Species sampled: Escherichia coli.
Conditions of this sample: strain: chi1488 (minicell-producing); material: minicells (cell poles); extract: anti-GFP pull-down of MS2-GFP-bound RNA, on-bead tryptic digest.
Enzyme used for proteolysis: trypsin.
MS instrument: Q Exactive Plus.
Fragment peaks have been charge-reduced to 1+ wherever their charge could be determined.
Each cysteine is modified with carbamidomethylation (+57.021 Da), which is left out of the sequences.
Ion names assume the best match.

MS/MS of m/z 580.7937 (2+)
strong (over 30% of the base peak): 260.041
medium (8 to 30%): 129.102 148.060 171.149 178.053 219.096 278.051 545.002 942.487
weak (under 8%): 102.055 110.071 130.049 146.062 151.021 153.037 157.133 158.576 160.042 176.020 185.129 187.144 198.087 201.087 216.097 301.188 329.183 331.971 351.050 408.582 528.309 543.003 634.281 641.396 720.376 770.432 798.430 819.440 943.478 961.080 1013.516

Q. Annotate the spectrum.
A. 102.055 immonium E, 130.049 y1-H2O, 148.060 y1, 198.087 b3-H2O, 201.087 y2-H2O, 216.097 b3, 219.096 y2, 301.188 a4, 329.183 b4, 528.309 b6, 641.396 b7, 770.432 b8, 942.487 b10, 1013.516 b11

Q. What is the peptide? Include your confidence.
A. GSALKALEGDAE
Confidence: 99%
Alternatives: nothing close

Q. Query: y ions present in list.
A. y1 and y2.

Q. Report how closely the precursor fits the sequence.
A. Error in ppm: +0.7 (calculated m/z 580.7933).

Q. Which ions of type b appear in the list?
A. b3, b4, b6, b7, b8, b10 and b11.